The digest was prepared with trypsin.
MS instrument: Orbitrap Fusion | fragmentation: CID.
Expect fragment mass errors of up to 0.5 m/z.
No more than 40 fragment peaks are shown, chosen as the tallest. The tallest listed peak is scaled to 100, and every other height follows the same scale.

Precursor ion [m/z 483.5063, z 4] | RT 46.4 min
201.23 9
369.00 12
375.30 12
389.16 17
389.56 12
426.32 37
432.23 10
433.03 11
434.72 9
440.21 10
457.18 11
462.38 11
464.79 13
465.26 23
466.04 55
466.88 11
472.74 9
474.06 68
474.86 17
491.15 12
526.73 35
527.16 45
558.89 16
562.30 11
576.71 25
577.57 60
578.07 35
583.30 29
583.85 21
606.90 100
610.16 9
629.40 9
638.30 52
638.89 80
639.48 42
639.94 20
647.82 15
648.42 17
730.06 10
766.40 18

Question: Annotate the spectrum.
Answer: y16(3+) 606.90; b5 474.06; y9(2+) 527.16; y15(3+) 578.07; y10(2+) 583.30; b7 766.40; y11(2+) 647.82; y8(2+) 491.15; y10(3+) 389.56; b8(2+) 440.21; b2 201.23; y7(2+) 434.72

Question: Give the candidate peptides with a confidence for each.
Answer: LSDSAYEIALSHIKNNR, probability 0.99

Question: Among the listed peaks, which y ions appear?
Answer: y7, y8, y9, y10, y11, y15 and y16.